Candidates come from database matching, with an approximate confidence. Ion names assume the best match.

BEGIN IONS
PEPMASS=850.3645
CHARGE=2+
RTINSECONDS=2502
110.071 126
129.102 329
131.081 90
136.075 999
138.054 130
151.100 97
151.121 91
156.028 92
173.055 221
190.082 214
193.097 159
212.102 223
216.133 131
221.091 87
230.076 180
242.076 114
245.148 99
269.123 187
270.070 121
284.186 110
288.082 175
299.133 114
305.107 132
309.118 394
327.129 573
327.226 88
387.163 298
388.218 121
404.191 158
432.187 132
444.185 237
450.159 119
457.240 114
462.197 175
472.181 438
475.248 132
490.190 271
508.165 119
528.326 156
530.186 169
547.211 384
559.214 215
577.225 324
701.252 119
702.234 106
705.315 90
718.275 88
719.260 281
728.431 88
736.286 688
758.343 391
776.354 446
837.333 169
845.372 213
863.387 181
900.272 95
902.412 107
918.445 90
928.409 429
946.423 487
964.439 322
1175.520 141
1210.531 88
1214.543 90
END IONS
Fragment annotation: y2 +NG at 190.082; y3 +D at 305.107; y7 at 736.286; y8 +T at 837.333; y12 at 1210.531; b4 at 327.129; b5 +Y at 490.190; b6 +S at 577.225; b7 +K at 705.315; b8 +A at 776.354; b9 +S at 863.387; b10 +T at 964.439; b12 +PN at 1175.520; y2-NH3 at 173.055; y3-NH3 at 288.082; y4-H2O at 450.159; y5-NH3 at 508.165; y7-H2O at 718.275; y7-NH3 at 719.260; b4-H2O at 309.118; b5-H2O at 472.181; b6-H2O at 559.214; b8-H2O at 758.343; b9-H2O at 845.372; b10-H2O at 946.423; b13-H2O at 1214.543; a4 at 299.133; a5 at 462.197; internal-GY-CO at 193.097; internal-PN at 212.102; internal-SK at 216.133; internal-GY at 221.091; internal-DN at 230.076; internal-PNG at 269.123; internal-KAST at 388.218; internal-PNGY at 432.187; internal-PNGYD at 547.211; immonium Y at 136.075
First choice: [Gln->pyro-Glu]-QGGTYSKASTPNGYDNG 0.99
Elemental formula: C71H102N20O29; Mass error: +1.3 ppm; Intensity explained: 72%; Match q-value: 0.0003; Protein: Fibrinogen gamma chain (FGG, P02679); Protein positions: 376-392; Measured neutral mass: 1698.714 Da; Order not shown by the fragments: Q1-T4, P11-N12, G13-Y14, N16-G17

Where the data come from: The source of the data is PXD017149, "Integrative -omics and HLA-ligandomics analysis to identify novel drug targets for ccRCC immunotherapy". The sample is from Homo sapiens. The sample: material: tumor tissue; clinical group: clear cell renal cell carcinoma; extract: HLA class II peptides (Tü39 and L243 immunoprecipitation). The analysis was done without digesting the sample with a protease. The fragmentation method was HCD, and the measurements were made on LTQ Orbitrap.